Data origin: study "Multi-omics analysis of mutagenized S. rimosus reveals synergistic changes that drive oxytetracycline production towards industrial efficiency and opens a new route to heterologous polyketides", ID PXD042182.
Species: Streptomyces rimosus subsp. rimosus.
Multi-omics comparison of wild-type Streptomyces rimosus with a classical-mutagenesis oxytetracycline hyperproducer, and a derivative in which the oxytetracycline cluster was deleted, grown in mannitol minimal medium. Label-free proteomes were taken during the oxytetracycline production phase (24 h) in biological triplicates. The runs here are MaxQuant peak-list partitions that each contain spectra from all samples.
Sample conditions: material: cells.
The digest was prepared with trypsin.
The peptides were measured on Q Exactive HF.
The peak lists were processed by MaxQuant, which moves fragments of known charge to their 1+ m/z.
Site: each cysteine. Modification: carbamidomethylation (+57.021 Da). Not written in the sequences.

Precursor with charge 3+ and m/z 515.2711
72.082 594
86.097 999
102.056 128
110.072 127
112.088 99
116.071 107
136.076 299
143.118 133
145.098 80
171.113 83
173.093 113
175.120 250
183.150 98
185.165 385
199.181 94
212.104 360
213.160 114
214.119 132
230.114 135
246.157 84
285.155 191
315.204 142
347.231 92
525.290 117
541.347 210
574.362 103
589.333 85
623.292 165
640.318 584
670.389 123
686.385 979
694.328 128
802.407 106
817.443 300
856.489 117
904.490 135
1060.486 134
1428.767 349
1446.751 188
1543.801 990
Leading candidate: DRRPDAYEGLVRP
Reliability: 99%
PTMs: none
Elemental formula: C66H106N22O21
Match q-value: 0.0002
Protein: N-carbamoyl-D-amino acid hydrolase (SRIMR7_07420, A0ABY3YWE5)
Location: 272-284
Taxon: Streptomyces rimosus
Order not shown by the fragments: R2-P4, A6-Y7, L10-R12
Ion assignments:
116.071: y1
541.347: y5
670.389: y6
904.490: y8
1428.767: y12
525.290: b4
640.318: b5
1060.486: b9
623.292: b5-NH3
694.328: b6-NH3
1543.801: parent
143.118: internal-GL-CO
171.113: internal-GL
185.165: internal-LV-CO
213.160: internal-LV
72.082: imm(V)
86.097: imm(L/I)
102.056: imm(E)
112.088: imm(R-NH3)
136.076: imm(Y)